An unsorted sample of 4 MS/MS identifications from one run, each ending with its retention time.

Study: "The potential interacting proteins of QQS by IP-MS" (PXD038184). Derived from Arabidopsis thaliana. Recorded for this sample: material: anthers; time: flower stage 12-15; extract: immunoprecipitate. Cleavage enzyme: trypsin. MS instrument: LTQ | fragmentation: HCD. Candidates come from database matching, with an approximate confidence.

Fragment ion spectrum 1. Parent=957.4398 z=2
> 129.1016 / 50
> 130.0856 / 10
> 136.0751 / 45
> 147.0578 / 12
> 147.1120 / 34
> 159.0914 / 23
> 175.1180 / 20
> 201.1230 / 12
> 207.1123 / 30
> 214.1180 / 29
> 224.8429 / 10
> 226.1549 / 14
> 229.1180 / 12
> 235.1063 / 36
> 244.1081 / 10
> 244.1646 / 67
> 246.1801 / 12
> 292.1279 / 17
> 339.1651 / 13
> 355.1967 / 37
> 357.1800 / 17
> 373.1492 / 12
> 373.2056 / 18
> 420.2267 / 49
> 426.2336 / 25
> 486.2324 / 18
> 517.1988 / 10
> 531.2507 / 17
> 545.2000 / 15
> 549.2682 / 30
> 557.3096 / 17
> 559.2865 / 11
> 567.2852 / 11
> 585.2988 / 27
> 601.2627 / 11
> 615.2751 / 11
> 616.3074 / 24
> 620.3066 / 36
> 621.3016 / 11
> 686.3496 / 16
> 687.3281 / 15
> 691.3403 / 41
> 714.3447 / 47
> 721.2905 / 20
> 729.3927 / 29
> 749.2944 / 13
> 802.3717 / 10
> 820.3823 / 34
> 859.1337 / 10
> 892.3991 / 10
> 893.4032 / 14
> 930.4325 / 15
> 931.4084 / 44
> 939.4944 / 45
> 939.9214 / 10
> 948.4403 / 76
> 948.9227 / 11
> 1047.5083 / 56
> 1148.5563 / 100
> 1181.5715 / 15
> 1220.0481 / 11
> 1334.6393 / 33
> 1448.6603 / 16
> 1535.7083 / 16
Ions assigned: 129.1016 [y(1)-18], 130.0856 [y(1)-17], 136.0751 [immonium Y], 147.1120 [y(1)], 159.0914 [immonium W], 201.1230 [TV internal], 207.1123 [a(2)], 235.1063 [b(2)], 246.1801 [y(2)], 292.1279 [b(3)], 420.2267 [y(3)], 549.2682 [y(4)], 620.3066 [y(5)], 691.3403 [y(6)], 802.3717 [y(7)-18], 820.3823 [y(7)], 930.4325 [y(8)-18], 931.4084 [y(8)-17], 948.4403 [y(8)], 948.9227 [prec-17(2+)], 1047.5083 [y(9)], 1148.5563 [y(10)], 1334.6393 [y(11)], 1535.7083 [y(13)]
Putative peptide: YAGSSNWTVQEAAEC[+71.0371]VK
How sure: probable, 90%
tR = 19.7 min

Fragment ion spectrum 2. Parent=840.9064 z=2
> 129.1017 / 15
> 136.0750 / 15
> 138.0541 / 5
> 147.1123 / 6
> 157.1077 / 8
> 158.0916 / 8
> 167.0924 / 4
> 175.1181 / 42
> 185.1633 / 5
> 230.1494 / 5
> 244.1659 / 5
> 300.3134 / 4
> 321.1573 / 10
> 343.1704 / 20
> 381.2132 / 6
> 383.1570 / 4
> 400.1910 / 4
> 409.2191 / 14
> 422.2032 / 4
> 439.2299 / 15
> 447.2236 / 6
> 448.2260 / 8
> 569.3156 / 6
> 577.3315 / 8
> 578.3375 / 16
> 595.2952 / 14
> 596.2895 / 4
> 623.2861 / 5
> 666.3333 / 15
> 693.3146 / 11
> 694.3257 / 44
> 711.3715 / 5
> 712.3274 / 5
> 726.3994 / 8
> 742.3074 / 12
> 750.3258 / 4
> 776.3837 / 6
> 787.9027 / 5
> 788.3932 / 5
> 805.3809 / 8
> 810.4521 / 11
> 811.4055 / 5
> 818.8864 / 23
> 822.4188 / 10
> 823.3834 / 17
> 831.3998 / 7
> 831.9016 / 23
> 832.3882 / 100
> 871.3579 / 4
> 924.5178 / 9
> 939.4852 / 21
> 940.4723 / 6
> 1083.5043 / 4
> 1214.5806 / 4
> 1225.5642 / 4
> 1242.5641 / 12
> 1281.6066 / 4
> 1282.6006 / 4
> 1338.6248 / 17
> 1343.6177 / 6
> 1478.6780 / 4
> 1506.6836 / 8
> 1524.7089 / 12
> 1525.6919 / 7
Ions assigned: 136.0750 [immonium Y], 157.1077 [y(1)-18], 158.0916 [y(1)-17], 175.1181 [y(1)], 321.1573 [y(2)-17], 343.1704 [b(3)], 400.1910 [b(4)], 422.2032 [y(3)-17], 439.2299 [y(3)], 711.3715 [b(7)], 742.3074 [y(5)], 810.4521 [b(8)], 831.9016 [prec-18(2+)], 832.3882 [prec-17(2+)], 871.3579 [y(6)], 939.4852 [b(9)], 1083.5043 [y(8)], 1214.5806 [a(11)], 1242.5641 [b(11)], 1281.6066 [y(10)], 1282.6006 [y(10) 13C], 1338.6248 [y(11)], 1343.6177 [b(12)], 1478.6780 [a(13)], 1506.6836 [b(13)], 1524.7089 [y(13)]
Putative peptide: RGEGPTLVEC[+57.0215]E[+14.0157]TYR
How sure: probable, 90%
tR = 15.0 min

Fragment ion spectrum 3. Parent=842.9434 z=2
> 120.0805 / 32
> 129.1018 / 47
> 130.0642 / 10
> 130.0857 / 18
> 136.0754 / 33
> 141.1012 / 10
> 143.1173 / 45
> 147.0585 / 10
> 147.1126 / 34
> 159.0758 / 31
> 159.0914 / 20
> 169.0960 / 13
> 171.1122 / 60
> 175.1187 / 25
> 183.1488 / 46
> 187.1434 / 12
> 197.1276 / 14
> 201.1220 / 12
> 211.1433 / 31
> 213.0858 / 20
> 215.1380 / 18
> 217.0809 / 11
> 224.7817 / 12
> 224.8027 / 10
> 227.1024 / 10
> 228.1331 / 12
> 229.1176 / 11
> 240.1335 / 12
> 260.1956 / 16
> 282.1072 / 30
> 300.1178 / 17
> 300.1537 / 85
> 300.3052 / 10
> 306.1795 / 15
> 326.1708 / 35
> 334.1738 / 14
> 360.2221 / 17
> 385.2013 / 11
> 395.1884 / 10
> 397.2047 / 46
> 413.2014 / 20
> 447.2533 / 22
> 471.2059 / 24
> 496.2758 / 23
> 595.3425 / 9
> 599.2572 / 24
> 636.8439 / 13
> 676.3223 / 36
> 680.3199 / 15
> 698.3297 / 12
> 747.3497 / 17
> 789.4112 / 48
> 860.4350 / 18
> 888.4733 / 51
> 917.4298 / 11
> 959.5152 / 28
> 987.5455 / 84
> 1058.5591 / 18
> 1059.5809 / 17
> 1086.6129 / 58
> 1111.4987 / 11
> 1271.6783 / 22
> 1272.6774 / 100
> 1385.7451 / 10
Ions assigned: 129.1018 [y(1)-18], 130.0857 [y(1)-17], 147.1126 [y(1)], 282.1072 [b(3)-18], 300.1178 [b(3)], 360.2221 [y(4)], 395.1884 [b(4)-18], 397.2047 [PLE[+57.0215] internal], 413.2014 [b(4)], 447.2533 [y(5)], 496.2758 [PLE[+57.0215]V internal], 595.3425 [PLE[+57.0215]VV internal], 599.2572 [b(5)], 636.8439 [y(12)(2+)], 676.3223 [y(7)], 680.3199 [b(6)-18], 698.3297 [b(6)], 789.4112 [y(8)], 888.4733 [y(9)], 987.5455 [y(10)], 1086.6129 [y(11)], 1272.6774 [y(12)], 1385.7451 [y(13)]
Putative peptide: DSPLE[+57.0215]VVVLNDSGGVK
How sure: probable, 90%
tR = 25.7 min

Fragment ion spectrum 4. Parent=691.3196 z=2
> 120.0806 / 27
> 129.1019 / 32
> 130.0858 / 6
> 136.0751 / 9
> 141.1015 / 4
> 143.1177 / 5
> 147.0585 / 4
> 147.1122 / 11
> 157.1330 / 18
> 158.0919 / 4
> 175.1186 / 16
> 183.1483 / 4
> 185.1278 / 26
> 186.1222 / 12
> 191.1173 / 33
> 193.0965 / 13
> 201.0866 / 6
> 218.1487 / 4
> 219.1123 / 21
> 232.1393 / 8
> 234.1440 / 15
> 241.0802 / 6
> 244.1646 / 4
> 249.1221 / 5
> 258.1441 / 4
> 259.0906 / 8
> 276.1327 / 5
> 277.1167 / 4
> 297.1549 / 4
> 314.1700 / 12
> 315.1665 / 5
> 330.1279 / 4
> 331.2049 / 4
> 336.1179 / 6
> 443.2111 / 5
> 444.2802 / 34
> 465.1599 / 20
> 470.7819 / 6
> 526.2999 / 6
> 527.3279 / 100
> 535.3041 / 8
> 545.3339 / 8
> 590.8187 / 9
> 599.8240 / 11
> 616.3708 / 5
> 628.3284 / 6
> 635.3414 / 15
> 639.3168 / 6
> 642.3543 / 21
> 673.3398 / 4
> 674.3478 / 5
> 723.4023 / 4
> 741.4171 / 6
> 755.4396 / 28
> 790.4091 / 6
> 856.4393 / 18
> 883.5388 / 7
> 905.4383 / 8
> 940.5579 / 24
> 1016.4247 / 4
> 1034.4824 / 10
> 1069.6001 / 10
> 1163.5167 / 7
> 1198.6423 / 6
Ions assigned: 120.0806 [immonium F], 129.1019 [y(1)-18], 130.0858 [y(1)-17], 147.1122 [y(1)], 191.1173 [a(2)], 219.1123 [b(2)], 234.1440 [y(2)], 444.2802 [y(4)], 545.3339 [y(5)], 616.3708 [y(6)], 790.4091 [y(7)], 905.4383 [y(8)], 1034.4824 [y(9)], 1163.5167 [y(10)]
Putative peptide: AFEEDC[+71.0371]ATPISK
How sure: probable, 90%
tR = 15.5 min